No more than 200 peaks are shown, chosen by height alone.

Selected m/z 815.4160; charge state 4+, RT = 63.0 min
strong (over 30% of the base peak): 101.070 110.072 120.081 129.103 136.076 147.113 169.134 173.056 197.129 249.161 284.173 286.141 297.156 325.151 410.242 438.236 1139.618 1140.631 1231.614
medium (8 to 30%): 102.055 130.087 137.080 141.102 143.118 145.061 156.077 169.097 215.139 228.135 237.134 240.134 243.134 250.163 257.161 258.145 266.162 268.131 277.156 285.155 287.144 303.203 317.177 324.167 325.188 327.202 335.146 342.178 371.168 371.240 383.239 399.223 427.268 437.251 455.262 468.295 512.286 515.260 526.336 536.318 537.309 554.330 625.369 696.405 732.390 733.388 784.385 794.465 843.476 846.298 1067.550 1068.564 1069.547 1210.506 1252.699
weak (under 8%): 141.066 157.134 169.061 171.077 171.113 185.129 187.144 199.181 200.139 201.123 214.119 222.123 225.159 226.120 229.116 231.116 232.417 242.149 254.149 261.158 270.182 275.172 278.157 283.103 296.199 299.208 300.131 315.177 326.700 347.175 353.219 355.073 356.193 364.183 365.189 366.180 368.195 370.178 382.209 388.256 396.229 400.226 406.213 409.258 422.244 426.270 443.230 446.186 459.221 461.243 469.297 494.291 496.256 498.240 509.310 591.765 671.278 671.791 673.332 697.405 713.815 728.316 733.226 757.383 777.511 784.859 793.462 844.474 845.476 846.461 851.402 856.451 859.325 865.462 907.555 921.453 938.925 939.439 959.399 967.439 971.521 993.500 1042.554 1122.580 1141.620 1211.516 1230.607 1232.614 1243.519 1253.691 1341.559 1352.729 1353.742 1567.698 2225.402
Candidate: (-17.03)-QGVGIVPVQGNIC(+57.02)SGC(+57.02)HM(+15.99)ILPAQFAIEVHK - confident, 99%
Modifications: cyclisation to pyroglutamate on the N-terminus, carbamidomethylation on C13, carbamidomethylation on C16 and oxidation on M18 | Formula: C143H228N40O41S3 | Calculated monoisotopic mass: 3257.6148 Da | Precursor error: +6.2 ppm | Protein match: Nucleic acid-binding protein (FUT82_13300, A0A0B7GRU6) | Position in protein: 189-218 | Observed mass: 3257.635 Da | Stretches of unproven order: Q1-G2, P7-I19
Assignments: y1 (147.113); y2 (284.173); y3 (383.239); y4 (512.286); y5 (625.369); y6 (696.405); y7 (843.476); y7 2+ (422.244); y8 (971.521); y9 (1042.554); y10 (1139.618); y11 (1252.699); b2 (169.061); b3 (268.131); b4 (325.151); b5 (438.236); b6 (537.309); y1-H2O (129.103); y1-NH3 (130.087); y2-H2O (266.162); y10-NH3 (1122.580); b18-NH3 2+ (938.925); a2 (141.066); a3 (240.134); a4 (297.156); a5 (410.242); a6 (509.310); int GVG (214.119); int VGI (270.182); int VQG (285.155); int VPV (296.199); int QGN (300.131); int PVQ (325.188); int GVGI (327.202); int AQF (347.175); int EVH (366.180); int PVQG (382.209); int FAIE (461.243); int PVQGN (496.256); int PAQFA (515.260); immonium Q (101.070); immonium E (102.055); immonium H (110.072); immonium F (120.081); y6 isotope (697.405); y7 isotope (844.474); y10 isotope (1140.631)

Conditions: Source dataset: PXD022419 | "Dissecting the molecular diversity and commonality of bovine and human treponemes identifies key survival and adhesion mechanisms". Sample conditions: material: cell pellet. The digestion used trypsin. Measurements were performed with Q Exactive as the instrument.